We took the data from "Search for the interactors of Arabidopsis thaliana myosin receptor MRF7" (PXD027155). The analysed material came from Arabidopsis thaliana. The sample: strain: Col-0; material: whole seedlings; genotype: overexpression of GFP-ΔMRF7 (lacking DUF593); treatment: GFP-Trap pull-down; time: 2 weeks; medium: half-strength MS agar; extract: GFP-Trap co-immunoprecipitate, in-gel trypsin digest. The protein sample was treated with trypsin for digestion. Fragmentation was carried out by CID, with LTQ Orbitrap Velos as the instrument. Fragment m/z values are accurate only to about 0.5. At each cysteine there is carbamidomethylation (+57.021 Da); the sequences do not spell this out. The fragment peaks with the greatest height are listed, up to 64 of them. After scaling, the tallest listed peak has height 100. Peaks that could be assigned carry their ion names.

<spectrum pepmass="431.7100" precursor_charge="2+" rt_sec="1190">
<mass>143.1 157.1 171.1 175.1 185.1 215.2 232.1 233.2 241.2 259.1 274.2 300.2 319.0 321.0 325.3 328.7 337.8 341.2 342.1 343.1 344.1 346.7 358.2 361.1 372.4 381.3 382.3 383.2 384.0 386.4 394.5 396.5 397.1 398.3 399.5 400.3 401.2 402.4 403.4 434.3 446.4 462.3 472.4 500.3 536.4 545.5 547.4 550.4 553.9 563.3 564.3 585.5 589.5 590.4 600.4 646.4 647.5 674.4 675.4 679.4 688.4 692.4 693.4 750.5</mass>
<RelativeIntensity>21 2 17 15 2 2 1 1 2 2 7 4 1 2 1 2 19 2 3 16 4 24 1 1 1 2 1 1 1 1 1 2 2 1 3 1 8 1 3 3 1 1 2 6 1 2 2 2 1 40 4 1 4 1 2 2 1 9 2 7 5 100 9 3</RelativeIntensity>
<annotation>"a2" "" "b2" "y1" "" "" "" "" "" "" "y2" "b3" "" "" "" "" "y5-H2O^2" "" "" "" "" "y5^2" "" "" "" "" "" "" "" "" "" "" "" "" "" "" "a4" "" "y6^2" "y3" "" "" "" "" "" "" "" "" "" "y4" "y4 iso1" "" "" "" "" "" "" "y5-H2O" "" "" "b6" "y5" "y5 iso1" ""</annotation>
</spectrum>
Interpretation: GIEECVR (firm)
Modified residues: only the fixed ones
Formula: C34H59N11O13S
Theoretical neutral mass: 861.4015 Da
Precursor mass error: +4.6 ppm
Explained intensity: 73%
Cleavages seen: 6 of 6
Observed mass: 861.405 Da
Order not fixed by the main ion series: none